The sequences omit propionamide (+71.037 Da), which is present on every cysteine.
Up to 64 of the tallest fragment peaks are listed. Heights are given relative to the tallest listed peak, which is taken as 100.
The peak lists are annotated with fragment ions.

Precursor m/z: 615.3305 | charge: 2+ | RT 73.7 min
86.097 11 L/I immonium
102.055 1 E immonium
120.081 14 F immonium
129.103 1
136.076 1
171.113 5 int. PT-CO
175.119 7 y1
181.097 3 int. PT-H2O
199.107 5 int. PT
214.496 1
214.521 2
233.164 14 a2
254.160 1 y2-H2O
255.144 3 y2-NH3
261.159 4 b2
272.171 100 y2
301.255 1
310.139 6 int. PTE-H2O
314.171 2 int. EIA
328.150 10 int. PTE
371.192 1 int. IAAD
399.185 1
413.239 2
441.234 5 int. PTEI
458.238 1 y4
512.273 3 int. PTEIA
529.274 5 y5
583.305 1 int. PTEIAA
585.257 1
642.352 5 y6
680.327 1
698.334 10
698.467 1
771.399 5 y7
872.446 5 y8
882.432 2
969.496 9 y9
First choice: LFPTEIAADPR (secure)
Elemental formula: C56H88N14O17 | Calculated mass: 1228.6452 Da | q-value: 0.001 | Neutral mass: 1228.646 Da

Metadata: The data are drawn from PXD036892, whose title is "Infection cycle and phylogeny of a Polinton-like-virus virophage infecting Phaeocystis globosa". The digestion used trypsin. Dissociation method: HCD.